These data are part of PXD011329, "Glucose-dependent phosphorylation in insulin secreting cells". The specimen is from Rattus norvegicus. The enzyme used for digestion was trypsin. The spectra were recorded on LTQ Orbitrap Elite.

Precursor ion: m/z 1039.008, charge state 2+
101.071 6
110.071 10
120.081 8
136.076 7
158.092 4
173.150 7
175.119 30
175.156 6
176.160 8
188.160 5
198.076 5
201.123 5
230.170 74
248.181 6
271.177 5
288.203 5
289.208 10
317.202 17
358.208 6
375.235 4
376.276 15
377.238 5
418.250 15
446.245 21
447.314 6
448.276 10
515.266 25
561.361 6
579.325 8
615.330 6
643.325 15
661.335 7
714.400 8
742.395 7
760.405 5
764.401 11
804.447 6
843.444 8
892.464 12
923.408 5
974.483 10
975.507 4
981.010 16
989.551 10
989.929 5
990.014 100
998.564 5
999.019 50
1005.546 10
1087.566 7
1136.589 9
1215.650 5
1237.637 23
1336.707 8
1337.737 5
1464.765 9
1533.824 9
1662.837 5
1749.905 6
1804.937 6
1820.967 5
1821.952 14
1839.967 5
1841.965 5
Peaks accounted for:
immonium Q: 101.071
immonium F: 120.081
y1-NH3: 158.092
y1: 175.119
internal VT: 201.123
tag ion: 230.170
y2-NH3: 271.177
y2: 288.203
a1: 289.208
b1: 317.202
y3-NH3: 358.208
y3: 375.235
a2: 418.250
b2: 446.245
b3-H3PO4: 515.266
y5: 579.325
b4-H3PO4: 643.325
b5-H3PO4: 742.395
y7: 764.401
b6-H3PO4: 843.444
y8: 892.464
b6-H2O: 923.408
b7-H3PO4: 974.483
parent-H3PO4++: 990.014
y9: 1005.546
b8-H3PO4: 1087.566
y10: 1136.589
y11: 1237.637
y12: 1336.707
y13: 1464.765
y15-H3PO4: 1662.837
Hits: {"(+229.16)-SES(+79.97)QVTMLQGQGFSLR": "99%"}
Mods: a TMT 6/10/11-plex tag on the N-terminus and phosphorylation on S3
Formula: C82[13C]4H143N23[15N]O31PS
Theoretical neutral mass: 2075.9914 Da
Cleavages seen: 13 of 15
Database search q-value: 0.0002
Residues whose order the peaks leave open: G10-Q11, G12-F13